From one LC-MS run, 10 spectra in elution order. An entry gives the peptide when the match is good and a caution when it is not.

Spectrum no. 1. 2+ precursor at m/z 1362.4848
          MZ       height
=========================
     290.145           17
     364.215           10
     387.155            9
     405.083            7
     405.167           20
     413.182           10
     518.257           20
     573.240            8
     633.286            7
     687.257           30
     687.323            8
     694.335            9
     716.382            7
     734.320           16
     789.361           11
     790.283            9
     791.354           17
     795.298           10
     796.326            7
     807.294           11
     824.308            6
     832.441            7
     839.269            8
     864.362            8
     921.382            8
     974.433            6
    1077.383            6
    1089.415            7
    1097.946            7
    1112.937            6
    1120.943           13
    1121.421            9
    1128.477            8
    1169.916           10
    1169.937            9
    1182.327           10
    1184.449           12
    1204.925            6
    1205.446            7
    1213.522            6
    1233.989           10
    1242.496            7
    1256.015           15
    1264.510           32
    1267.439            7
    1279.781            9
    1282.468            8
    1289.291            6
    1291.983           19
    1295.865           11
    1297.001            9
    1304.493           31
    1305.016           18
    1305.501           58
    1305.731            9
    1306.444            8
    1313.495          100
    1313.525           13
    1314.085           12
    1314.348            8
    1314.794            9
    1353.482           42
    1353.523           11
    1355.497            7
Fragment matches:
y2 290.145
y3 405.167
y4 518.257
y5 633.286
y6 734.320
y21^2 1204.925
b4 387.155
b8 687.257
b9 824.308
y8-NH3 974.433
b14-H3PO4 1353.523
precursor-H3PO4^2 1313.495
precursor-H2O^2 1353.482
Peptide: EGEAAGGDHETES[Phospho]TS[Phospho]DKETDIDDR (confidence 30%); or EGEAAGGDHET[Phospho]ESTS[Phospho]DKETDIDDR (confidence 15%); or EGEAAGGDHETEST[Phospho]S[Phospho]DKETDIDDR (confidence 15%); or EGEAAGGDHETES[Phospho]T[Phospho]SDKETDIDDR (confidence 10%); or anything else (confidence 30%)
Localization is not certain.

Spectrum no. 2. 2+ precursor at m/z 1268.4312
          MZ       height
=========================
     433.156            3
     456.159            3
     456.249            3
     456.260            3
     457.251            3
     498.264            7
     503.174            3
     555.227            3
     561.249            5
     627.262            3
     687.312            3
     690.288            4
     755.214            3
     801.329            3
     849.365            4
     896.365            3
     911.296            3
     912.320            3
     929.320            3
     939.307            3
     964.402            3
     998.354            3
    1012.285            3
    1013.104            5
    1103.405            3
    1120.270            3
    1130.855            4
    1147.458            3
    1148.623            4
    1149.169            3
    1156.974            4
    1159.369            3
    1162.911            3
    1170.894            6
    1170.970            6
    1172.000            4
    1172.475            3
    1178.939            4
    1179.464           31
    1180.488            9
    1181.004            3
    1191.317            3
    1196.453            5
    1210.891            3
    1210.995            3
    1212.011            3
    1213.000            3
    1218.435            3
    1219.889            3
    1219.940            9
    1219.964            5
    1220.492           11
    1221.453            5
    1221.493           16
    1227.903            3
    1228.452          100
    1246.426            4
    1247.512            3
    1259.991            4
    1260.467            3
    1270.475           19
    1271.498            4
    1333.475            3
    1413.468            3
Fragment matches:
b4 456.260
y5-H3PO4 561.249
y6-H3PO4 690.288
y19-H3PO4^2 1162.911
b7-NH3 912.320
Peptide: LRGEDDY[Phospho]NM[Oxidation]DENEAES[Phospho]ETDK (confidence 40%); or LRGEDDY[Phospho]NM[Oxidation]DENEAESET[Phospho]DK (confidence 10%); or LRGEDDYNM[Oxidation]DENEAES[Phospho]ET[Phospho]DK (confidence 5%); or anything else (confidence 45%)
Localization is not certain.

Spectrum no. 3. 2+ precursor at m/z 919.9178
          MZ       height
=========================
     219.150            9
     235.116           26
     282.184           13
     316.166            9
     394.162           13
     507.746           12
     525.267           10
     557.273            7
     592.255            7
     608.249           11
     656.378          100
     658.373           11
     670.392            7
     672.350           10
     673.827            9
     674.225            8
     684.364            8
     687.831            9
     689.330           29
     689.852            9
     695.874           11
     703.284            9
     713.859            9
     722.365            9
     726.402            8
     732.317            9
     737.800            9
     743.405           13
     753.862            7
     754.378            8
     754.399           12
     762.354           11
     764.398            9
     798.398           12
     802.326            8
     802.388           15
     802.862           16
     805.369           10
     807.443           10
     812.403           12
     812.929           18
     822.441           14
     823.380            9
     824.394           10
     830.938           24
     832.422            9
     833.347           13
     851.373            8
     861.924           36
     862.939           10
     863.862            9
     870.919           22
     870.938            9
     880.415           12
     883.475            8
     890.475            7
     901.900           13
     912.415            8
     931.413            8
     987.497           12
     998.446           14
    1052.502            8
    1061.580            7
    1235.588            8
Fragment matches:
y6 656.378
y7 743.405
y9 1052.502
y14^2 802.862
y15^2 851.373
b2 235.116
b6 674.225
y14-H3PO4^2 753.862
y15-H3PO4^2 802.388
b7-H3PO4 689.330
b9-H3PO4 998.446
b14-H3PO4^2 762.354
b14-H2O^2 802.326
precursor-H3PO4^2 870.938
int LMA 316.166
Peptide: HPTGNS[Phospho]IT[Phospho]KSPPLMAK (confidence 30%); or HPT[Phospho]GNSIT[Phospho]KSPPLMAK (confidence 25%); or HPTGNS[Phospho]ITKS[Phospho]PPLMAK (confidence 20%); or HPT[Phospho]GNSITKS[Phospho]PPLMAK (confidence 15%)
Localization is not certain.

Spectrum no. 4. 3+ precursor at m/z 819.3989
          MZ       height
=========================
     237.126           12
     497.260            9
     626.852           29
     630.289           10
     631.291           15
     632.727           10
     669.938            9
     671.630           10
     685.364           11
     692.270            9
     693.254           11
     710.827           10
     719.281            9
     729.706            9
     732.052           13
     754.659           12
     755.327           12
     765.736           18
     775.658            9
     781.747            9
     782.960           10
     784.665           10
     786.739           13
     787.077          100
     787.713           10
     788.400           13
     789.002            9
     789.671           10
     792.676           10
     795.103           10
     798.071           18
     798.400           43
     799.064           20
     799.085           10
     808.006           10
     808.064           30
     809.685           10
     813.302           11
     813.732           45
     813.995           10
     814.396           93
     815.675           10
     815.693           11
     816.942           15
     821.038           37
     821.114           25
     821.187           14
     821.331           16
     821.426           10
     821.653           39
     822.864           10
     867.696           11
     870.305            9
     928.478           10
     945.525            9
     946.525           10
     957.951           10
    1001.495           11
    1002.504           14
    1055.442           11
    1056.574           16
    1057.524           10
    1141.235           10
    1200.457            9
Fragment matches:
y9 928.478
y10 1056.574
y12^2 626.852
y18^2 1001.495
precursor-H3PO4^3 786.739
precursor-CH4SO^3 798.071
precursor-NH3^3 813.732
precursor-CH4SO^3 13C 798.400
Peptide: [Gln->pyro-Glu]-QSQQPM[Oxidation]KPIS[Phospho]PVKDPVSPASQK (confidence 55%); or anything else (confidence 45%)

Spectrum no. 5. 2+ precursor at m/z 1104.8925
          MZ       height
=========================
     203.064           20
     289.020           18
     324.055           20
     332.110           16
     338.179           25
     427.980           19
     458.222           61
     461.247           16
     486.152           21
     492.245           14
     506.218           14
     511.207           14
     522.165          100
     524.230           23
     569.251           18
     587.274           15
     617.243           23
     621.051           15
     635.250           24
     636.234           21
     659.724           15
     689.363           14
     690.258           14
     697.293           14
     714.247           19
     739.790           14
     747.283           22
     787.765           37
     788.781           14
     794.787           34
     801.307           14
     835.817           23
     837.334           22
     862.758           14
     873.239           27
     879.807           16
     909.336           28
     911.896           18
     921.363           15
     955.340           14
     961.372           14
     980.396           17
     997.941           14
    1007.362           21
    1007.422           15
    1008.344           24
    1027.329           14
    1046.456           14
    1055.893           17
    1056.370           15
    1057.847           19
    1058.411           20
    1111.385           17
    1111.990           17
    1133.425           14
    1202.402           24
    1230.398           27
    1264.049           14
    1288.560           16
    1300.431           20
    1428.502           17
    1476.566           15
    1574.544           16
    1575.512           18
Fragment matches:
y5 522.165
y6 635.250
b3 338.179
b7 873.239
b10 1230.398
b13 1574.544
b13^2 787.765
y6-H2O 617.243
y9-H2O 961.372
b12-H2O^2 714.247
b13-H3PO4 1476.566
a10 1202.402
precursor-H3PO4^2 1055.893
int SQEL 458.222
Peptide: IHSNS[Phospho]S[Phospho]SEEVSQELESDDG (confidence 20%); or IHSNS[Phospho]SS[Phospho]EEVSQELESDDG (confidence 20%); or IHSNSS[Phospho]S[Phospho]EEVSQELESDDG (confidence 15%); or IHSNS[Phospho]SSEEVS[Phospho]QELESDDG (confidence 5%); or anything else (confidence 40%)
Localization is not certain.

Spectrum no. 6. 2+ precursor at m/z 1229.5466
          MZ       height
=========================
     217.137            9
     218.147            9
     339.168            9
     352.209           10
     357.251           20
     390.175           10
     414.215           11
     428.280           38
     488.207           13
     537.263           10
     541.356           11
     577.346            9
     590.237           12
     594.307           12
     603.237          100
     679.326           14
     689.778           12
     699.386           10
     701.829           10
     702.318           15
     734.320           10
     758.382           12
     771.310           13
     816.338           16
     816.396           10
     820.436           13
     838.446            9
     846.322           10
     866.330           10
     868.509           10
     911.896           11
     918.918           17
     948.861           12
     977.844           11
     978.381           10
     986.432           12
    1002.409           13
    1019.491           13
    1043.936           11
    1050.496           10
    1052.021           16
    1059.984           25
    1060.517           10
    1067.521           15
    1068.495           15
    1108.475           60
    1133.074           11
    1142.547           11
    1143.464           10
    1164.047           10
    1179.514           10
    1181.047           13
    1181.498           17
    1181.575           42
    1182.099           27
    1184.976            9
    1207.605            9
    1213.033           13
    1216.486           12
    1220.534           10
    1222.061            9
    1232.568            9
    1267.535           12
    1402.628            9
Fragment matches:
y3 357.251
y13 1402.628
y13^2 701.829
y18^2 986.432
y20^2 1108.475
b11 1267.535
y12-H3PO4 1207.605
y15-H3PO4^2 758.382
precursor-H2O^2 1220.534
Peptide: EIPFNEDPNPNTHSSGPST[Phospho]PLK (confidence 25%); or EIPFNEDPNPNTHS[Phospho]SGPSTPLK (confidence 20%); or EIPFNEDPNPNTHSS[Phospho]GPSTPLK (confidence 20%); or EIPFNEDPNPNTHSSGPS[Phospho]TPLK (confidence 15%); or anything else (confidence 20%)
Localization is not certain.

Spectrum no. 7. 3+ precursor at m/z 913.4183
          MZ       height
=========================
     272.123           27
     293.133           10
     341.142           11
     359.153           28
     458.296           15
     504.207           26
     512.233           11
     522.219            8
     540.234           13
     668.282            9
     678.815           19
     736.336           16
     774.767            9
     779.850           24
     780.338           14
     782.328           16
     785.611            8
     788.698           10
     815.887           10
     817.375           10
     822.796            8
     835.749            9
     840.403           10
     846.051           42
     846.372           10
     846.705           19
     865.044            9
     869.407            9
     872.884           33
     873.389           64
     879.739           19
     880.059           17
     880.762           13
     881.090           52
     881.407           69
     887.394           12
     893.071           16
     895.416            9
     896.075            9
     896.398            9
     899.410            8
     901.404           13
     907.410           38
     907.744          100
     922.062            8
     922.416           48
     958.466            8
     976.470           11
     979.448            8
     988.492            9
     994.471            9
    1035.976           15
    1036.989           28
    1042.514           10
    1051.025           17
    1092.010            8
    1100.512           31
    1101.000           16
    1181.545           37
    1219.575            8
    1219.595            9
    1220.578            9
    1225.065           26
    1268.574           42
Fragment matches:
y4 458.296
y10 1219.575
y11^2 678.815
y12^2 736.336
y13^2 779.850
y14^2 872.884
y15^2 922.416
y17^2 1035.976
y19^2 1181.545
y20^2 1225.065
y21^2 1268.574
y21^3 846.051
y22^3 879.739
b5 540.234
b6 668.282
b7 782.328
b8 895.416
b9 994.471
y18-H3PO4^2 1051.025
y21-H3PO4^2 1219.595
b3-H2O 272.123
b4-H2O 359.153
b5-H2O 522.219
b9-H2O 976.470
b19-H3PO4^2 1092.010
a5 512.233
precursor-H3PO4^3 880.762
precursor-H2O^3 907.410
precursor-NH3^3 907.744
y14^2 13C 873.389
y10 13C 1220.578
Peptide: TTSSYQNLVWSDHSQELHS[Phospho]PTLK (confidence 85%); or TTSSYQNLVWSDHS[Phospho]QELHSPTLK (confidence 15%)
Localization is not certain.
Precursor mass error: -2.0 ppm; Matched intensity: 59%

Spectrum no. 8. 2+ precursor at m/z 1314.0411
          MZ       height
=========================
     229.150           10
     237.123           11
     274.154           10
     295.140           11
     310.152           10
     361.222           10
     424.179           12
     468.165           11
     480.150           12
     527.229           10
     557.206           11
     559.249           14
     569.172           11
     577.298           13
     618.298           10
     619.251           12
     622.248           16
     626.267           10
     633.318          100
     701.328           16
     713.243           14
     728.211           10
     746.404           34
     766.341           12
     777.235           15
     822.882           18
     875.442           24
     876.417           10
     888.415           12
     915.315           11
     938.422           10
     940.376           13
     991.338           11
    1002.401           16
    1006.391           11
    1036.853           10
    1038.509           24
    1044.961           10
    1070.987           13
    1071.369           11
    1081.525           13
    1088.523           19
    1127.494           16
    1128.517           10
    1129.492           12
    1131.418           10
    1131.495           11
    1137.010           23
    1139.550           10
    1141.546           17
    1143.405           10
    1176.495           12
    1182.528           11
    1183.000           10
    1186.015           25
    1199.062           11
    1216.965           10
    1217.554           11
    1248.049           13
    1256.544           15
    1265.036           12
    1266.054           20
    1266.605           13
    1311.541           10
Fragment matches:
y6 633.318
y7 746.404
y8 875.442
y9 1038.509
y10 1139.550
y2-NH3 229.150
y19-NH3^2 1044.961
y21-H2O^2 1176.495
b4-H3PO4 424.179
b7-NH3 777.235
b9-H2O 991.338
precursor-H3PO4^2 1265.036
int PS[Phospho]SQ 480.150
Peptide: QEPS[Phospho]SQGSQS[Phospho]ALQTYELGSENVK (confidence 25%); or QEPS[Phospho]SQGS[Phospho]QSALQTYELGSENVK (confidence 20%); or QEPSS[Phospho]QGSQS[Phospho]ALQTYELGSENVK (confidence 10%); or QEPSS[Phospho]QGS[Phospho]QSALQTYELGSENVK (confidence 10%); or anything else (confidence 35%)
Localization is not certain.

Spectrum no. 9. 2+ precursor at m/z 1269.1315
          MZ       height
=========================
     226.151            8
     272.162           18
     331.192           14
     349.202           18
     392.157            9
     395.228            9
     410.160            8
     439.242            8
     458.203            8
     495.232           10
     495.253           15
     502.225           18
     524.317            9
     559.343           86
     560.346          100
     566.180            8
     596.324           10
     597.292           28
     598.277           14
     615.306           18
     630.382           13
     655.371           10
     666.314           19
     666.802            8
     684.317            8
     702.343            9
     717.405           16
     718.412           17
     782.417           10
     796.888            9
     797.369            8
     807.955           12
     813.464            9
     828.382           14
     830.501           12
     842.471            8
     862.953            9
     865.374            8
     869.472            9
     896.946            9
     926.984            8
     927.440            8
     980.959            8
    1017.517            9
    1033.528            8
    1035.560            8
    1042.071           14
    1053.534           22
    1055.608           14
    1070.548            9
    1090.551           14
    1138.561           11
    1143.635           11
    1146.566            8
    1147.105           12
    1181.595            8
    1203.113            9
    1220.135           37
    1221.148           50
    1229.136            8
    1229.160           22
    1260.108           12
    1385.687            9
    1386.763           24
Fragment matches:
y3 349.202
y5 559.343
y6 630.382
y7 717.405
y8 830.501
y10 1055.608
y13 1386.763
y21^2 1090.551
b6 502.225
b7 615.306
b8 702.343
y3-H2O 331.192
y8-NH3 813.464
y17-H3PO4^2 869.472
y23-NH3^2 1181.595
b7-H2O 597.292
b7-NH3 598.277
b10-H3PO4 828.382
b12-H3PO4 1053.534
b20-H2O^2 980.959
b24-H3PO4^2 1147.105
precursor-H3PO4^2 1220.135
int LSA 272.162
Peptide: TGQAGSLSGS[Phospho]PKPFSPQLSAPITTK (confidence 98%)
Precursor mass error: -3.5 ppm; Matched intensity: 45%

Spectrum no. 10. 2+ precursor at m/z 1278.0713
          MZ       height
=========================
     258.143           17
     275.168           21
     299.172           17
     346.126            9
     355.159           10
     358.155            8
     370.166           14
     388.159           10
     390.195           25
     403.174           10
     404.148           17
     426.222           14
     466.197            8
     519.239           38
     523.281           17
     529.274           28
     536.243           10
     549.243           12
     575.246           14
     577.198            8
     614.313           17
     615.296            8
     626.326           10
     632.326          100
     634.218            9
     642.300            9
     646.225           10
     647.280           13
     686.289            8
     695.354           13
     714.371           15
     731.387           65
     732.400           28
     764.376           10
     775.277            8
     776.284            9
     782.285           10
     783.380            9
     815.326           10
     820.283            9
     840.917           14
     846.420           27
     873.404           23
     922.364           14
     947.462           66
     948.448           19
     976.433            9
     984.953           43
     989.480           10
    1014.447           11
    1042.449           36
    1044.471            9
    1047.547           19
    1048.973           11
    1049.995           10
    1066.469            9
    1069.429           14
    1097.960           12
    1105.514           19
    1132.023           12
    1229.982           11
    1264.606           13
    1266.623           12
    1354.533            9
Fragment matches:
y2 275.168
y3 390.195
y4 519.239
y5 632.326
y6 731.387
y7 846.420
y8 947.462
y11 1264.606
y19^2 1042.449
b5 529.274
b6 626.326
y2-NH3 258.143
y5-H2O 614.313
y5-NH3 615.296
y6-NH3 714.371
y20-NH3^2 1097.960
b7-H2O 695.354
int IQG 299.172
int PSS[Phospho]PQ 577.198
int PSS[Phospho]PQG 634.218
Peptide: MVIQGPSS[Phospho]PQGEAM[Oxidation]VTDVLEDQK (confidence 75%); or MVIQGPS[Phospho]SPQGEAM[Oxidation]VTDVLEDQK (confidence 25%)
Localization is not certain.

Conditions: The origin of the sample is Homo sapiens. Proteins were subjected to digestion with trypsin. Analysis was carried out on autoflex.